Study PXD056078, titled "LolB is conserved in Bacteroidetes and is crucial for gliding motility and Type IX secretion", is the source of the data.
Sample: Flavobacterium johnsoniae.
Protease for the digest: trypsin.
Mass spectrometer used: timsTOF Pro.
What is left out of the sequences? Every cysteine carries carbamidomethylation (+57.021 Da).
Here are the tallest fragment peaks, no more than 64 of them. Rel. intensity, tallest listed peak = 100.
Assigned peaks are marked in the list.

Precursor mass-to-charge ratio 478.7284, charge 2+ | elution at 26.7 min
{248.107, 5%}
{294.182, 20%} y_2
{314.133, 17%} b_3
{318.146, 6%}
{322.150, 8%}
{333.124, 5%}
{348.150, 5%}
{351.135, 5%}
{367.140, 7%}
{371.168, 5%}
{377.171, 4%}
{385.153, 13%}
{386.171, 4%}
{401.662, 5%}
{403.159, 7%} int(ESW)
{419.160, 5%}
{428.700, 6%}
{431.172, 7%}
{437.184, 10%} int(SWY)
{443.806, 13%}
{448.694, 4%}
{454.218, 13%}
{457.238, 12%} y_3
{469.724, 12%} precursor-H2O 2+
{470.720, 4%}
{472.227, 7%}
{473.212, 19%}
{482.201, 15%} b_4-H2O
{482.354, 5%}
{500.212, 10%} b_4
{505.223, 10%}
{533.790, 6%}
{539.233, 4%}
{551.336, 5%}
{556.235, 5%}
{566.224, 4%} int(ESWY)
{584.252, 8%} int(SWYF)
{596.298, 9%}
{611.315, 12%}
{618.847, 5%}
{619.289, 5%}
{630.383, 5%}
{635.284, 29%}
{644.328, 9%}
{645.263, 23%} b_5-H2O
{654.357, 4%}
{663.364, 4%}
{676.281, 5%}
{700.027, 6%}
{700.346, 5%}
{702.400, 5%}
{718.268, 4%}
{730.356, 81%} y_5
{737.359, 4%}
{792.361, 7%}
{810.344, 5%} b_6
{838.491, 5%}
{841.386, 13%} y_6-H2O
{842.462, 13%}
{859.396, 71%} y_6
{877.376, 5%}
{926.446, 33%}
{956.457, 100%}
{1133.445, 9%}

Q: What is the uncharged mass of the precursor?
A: 955.442 Da, from (m/z − 1.00728) × 2.

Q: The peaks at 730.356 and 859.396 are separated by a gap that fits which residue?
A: The peaks are 129.040 apart, matching glutamate (E) with residue mass 129.043.

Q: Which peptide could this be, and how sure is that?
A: PESWYFK
Estimated confidence: 99%

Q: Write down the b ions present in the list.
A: b3, b4 and b6.

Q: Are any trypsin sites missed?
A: Missed sites: 0.

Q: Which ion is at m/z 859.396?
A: You are looking at y_6 at m/z 859.396, which corresponds to the last 6 residues (ESWYFK), charge 1+.